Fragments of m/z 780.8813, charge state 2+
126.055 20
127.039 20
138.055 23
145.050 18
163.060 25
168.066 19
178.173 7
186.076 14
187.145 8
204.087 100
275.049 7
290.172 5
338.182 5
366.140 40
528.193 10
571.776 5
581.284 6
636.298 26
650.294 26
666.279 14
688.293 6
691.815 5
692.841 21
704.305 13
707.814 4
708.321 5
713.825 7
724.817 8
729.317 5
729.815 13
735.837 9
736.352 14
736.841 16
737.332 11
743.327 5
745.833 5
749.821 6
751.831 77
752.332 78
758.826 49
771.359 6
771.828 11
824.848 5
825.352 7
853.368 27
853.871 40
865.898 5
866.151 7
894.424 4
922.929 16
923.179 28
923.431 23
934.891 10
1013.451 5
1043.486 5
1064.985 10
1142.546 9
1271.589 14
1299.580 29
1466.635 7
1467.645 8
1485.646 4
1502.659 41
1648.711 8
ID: IREQDESGQVEISA 90%
Mass error: +3.4 ppm | Share of listed intensity explained: 10% | Backbone bonds with an ion: 6 of 13 | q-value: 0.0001 | Protein: Hepatic and glial cell adhesion molecule (Hepacam, Q640R3) | Protein's organism: Mus musculus | Observed mass: 1559.748 Da | Residues whose order the peaks leave open: I1-E6, S7-Q9
Annotated peaks: 290.172 = y3 | 771.359 = b6 | 1043.486 = b9 | 1142.546 = b10 | 571.776 = b10++ | 1271.589 = b11 | 636.298 = b11++ | 692.841 = b12++ | 736.352 = b13++

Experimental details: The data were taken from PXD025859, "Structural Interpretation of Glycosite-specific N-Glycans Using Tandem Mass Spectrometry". Sample conditions: organism: Mus musculus; material: brain; treatment: hexosaminidase. Peptides were generated by digestion with trypsin. For these measurements the instrument was Orbitrap Fusion Lumos and fragmentation was done by HCD.